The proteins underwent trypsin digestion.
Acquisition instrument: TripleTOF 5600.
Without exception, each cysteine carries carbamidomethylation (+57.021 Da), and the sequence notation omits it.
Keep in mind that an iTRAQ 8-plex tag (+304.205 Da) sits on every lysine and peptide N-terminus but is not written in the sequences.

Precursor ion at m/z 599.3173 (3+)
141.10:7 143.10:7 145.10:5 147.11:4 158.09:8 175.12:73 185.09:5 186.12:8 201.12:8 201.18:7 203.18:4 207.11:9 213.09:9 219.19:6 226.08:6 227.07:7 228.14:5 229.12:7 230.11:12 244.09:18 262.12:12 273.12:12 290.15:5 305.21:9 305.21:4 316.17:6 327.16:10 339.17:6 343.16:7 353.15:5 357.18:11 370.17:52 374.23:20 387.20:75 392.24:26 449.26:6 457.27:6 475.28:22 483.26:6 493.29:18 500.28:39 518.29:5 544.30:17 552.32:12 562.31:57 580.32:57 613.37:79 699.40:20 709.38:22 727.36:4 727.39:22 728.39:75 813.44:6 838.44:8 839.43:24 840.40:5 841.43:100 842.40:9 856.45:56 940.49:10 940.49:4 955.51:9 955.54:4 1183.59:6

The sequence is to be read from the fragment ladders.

Taking the precursor at m/z 599.3173 with its charge of 3+, we get a neutral mass of 1794.930 Da.

y series from the C-terminal end, starting value H2O + H+ (19.018):
y1 175.12: +156.10 = R
y2 290.15: +115.03 = D
y3 387.20: +97.05 = P
y4 500.28: +113.08 = L/I
y5 613.37: +113.09 = L/I
y6 728.39: +115.02 = D
y7 856.45: +128.06 = Q
y8 955.51: +99.06 = V
The whole peptide (MH+) lies 840.43 above the last y ion, matching an open gap

The b ions, taken from the N-terminus, build up from a proton (1.007):
b1 392.24: +391.23 = S with the terminal +304.21
b2 493.29: +101.05 = T
b3 580.32: +87.03 = S
b4 727.39: +147.07 = F
b5 841.43: +114.04 = N
b6 940.49: +99.06 = V
b8 1183.59: +243.10 = possibly D + Q, or E + N, or G + W

STSFNVQDLLPDR, calculated mass 1794.942 Da, is the peptide that was matched. The mass differences alone cannot distinguish L from I.

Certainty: near certain, 99%
Interpreted peaks: y1-NH3 158.09; y1 175.12; int PD-CO 185.09; int DL-CO 201.12; int PD 213.09; int DL 229.12; int QD 244.09; int FN 262.12; y2-NH3 273.12; y2 290.15; intact tag 305.21; int VQD 343.16; int QDL 357.18; y3-NH3 370.17; y3 387.20; b1 392.24; b2-H2O 475.28; y4-NH3 483.26; b2 493.29; y4 500.28; a3 552.32; b3-H2O 562.31; b3 580.32; y5 613.37; a4 699.40; b4-H2O 709.38; b4 727.39; y6 728.39; a5 813.44; y7-H2O 838.44; y7-NH3 839.43; b5 841.43; y7 856.45; b6 940.49; y8 955.51; b8 1183.59